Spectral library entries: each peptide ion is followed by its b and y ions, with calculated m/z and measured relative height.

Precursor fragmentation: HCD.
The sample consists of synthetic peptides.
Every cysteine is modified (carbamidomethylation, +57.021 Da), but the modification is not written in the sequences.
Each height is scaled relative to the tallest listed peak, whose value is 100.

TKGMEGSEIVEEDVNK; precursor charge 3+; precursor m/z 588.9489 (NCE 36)
147.113 <32> y1+
230.150 <6> b2+
261.156 <72> y2+
360.224 <33> y3+
418.212 <5> b4+
475.251 <28> y4+
547.254 <16> b5+
604.294 <64> y5+
691.308 <18> b7+
733.336 <99> y6+
820.351 <100> b8+
832.396 <79> y15++
832.405 <79> y7+
933.435 <42> b9+
945.489 <7> y8+

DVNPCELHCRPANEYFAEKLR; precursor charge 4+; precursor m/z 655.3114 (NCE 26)
175.119 <2> y1+
215.103 <17> b2+
288.203 <1> y2+
308.692 <1> y5++
329.146 <9> b3+
382.227 <1> y6++
416.298 <1> y3+
463.758 <1> y7++
545.341 <1> y4+
551.944 <2> y13+++
597.630 <3> y14+++
616.378 <4> y5+
635.325 <3> y15+++
678.339 <2> y16+++
731.682 <4> y17+++
747.397 <1> y12++
763.446 <2> y6+
764.033 <100> y18+++
802.048 <45> y19+++
827.412 <2> y13++
846.865 <2> b14++
895.941 <2> y14++
928.396 <1> b15++
952.483 <1> y15++
1017.005 <1> y16++

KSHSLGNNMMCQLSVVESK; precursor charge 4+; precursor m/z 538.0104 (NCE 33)
147.113 <10> y1+
216.134 <10> b2+
234.145 <46> y2+
353.193 <6> b3+
362.690 <4> b7++
363.187 <24> y3+
419.712 <60> b8++
440.225 <3> b4+
462.256 <49> y4+
485.232 <61> b9++
501.228 <1> b13+++
550.752 <32> b10++
553.309 <4> b5+
561.324 <26> y5+
610.331 <1> b6+
630.768 <17> b11++
648.356 <100> y6+
694.797 <14> b12++
724.374 <5> b7+
761.440 <23> y7+
838.417 <16> b8+
889.499 <4> y8+
969.457 <17> b9+
1049.530 <4> y9+
1100.498 <10> b10+

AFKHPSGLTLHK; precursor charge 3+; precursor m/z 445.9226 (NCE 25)
147.113 <20> y1+
219.113 <12> b2+
242.637 <3> b4++
249.655 <2> y4++
284.172 <11> y2+
291.163 <1> b5++
306.197 <1> y5++
334.679 <15> b6++
334.708 <1> y6++
347.208 <5> b3+
363.190 <3> b7++
378.224 <1> y7++
397.256 <4> y3+
419.732 <5> b8++
426.751 <100> y8++
470.256 <4> b9++
484.267 <26> b4+
495.280 <29> y9++
498.303 <12> y4+
526.798 <5> b10++
559.327 <43> y10++
581.319 <10> b5+
595.327 <17> b11++
611.388 <3> y5+
632.862 <33> y11++
668.409 <24> y6+
725.373 <2> b7+
755.441 <19> y7+
838.457 <2> b8+
852.494 <29> y8+
939.505 <2> b9+
989.553 <2> y9+
1052.589 <7> b10+

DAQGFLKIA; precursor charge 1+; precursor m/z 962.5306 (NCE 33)
187.071 <11> b2+
203.139 <4> y2+
315.130 <24> b3+
331.234 <42> y3+
372.151 <100> b4+
444.318 <15> y4+
519.220 <83> b5+
591.386 <3> y5+
632.304 <31> b6+
648.408 <5> y6+
760.399 <6> b7+
776.466 <2> y7+
847.504 <3> y8+
873.483 <44> b8+

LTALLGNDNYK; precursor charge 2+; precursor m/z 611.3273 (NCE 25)
147.113 <3> y1+
215.139 <21> b2+
286.176 <27> b3+
310.176 <2> y2+
399.260 <33> b4+
412.201 <4> y7++
424.219 <3> y3+
468.743 <4> y8++
504.261 <5> y9++
512.344 <10> b5+
539.246 <2> y4+
554.785 <3> y10++
569.366 <1> b6+
653.289 <8> y5+
683.409 <1> b7+
710.310 <100> y6+
798.436 <1> b8+
823.394 <67> y7+
912.479 <1> b9+
936.479 <24> y8+
1007.516 <40> y9+
1075.542 <1> b10+
1108.563 <7> y10+

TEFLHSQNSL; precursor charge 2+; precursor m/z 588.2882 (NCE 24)
132.102 <21> y1+
219.134 <64> y2+
231.098 <99> b2+
333.177 <14> y3+
378.166 <19> b3+
422.203 <4> b7++
473.243 <7> y8++
479.225 <34> b8++
522.741 <88> b9++
548.267 <10> y5+
628.309 <15> b5+
685.326 <21> y6+
715.341 <9> b6+
798.410 <21> y7+
843.400 <32> b7+
945.479 <100> y8+
957.442 <79> b8+
1044.474 <35> b9+
1074.521 <5> y9+

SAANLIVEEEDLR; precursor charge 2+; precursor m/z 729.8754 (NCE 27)
159.076 <11> b2+
175.119 <3> y1+
230.114 <7> b3+
288.203 <14> y2+
344.156 <16> b4+
403.230 <3> y3+
457.241 <32> b5+
501.759 <1> y8++
532.273 <5> y4+
558.301 <1> y9++
570.325 <11> b6+
615.322 <1> y10++
650.841 <1> y11++
661.315 <12> y5+
669.393 <4> b7+
790.358 <37> y6+
798.436 <1> b8+
889.426 <100> y7+
927.478 <1> b9+
1002.510 <73> y8+
1115.594 <16> y9+
1171.548 <1> b11+
1229.637 <7> y10+
1284.632 <1> b12+
1300.674 <3> y11+

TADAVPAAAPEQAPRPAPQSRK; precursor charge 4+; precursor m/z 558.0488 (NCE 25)
147.113 <1> y1+
173.092 <20> b2+
288.119 <4> b3+
346.205 <4> y9+++
359.156 <10> b4+
458.225 <19> b5+
487.936 <100> y13+++
511.615 <12> y14+++
518.804 <44> y9++
554.323 <10> y10++
591.324 <58> y17+++
618.352 <18> y11++
624.346 <4> y18+++
626.314 <6> b7+
682.873 <10> y12++
697.352 <14> b8+
731.400 <68> y13++
766.918 <4> y14++
768.389 <11> b9+
802.437 <5> y15++
886.482 <8> y17++